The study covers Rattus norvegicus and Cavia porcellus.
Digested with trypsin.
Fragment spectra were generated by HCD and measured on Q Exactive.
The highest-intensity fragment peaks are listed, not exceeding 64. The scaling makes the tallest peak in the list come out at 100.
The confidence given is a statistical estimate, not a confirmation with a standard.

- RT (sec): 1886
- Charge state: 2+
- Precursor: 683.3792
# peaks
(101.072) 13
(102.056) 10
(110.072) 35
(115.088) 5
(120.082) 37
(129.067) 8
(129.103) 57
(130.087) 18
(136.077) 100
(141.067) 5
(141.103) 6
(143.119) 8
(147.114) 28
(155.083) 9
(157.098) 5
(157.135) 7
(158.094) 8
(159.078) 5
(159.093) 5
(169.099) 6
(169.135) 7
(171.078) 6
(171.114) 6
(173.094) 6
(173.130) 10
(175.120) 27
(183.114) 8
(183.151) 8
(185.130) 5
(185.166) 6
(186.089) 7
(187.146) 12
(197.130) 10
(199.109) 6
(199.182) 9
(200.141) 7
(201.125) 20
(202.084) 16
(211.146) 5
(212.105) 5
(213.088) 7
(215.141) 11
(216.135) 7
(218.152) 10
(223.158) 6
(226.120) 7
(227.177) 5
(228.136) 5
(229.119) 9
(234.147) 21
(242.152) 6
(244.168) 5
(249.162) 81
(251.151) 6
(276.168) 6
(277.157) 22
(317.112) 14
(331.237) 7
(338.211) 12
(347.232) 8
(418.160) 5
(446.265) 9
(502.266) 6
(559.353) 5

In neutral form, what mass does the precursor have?
First m/z − 1.00728, then × 2: 1364.744 Da.

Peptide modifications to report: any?
Negative.

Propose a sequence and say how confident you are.
#1 YILTSNDIDIAK: 99%

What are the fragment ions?
ion	m/z
y1-H2O	129.103
y1-NH3	130.087
immonium Y	136.077
y1	147.114
y2-H2O	200.141
y2-NH3	201.125
y2	218.152
a2	249.162
b2	277.157
internal-SND	317.112
y3	331.237
internal-TSND	418.160
y4	446.265
y5	559.353

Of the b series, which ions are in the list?
b2.

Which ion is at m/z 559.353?
Peak at m/z 559.353, assigned y5: the last 5 residues (IDIAK), charge 1+.

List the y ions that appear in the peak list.
y1, y2, y3, y4 and y5.

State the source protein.
Apolipoprotein D (Apod, P23593, Rattus norvegicus), residues 165 to 176.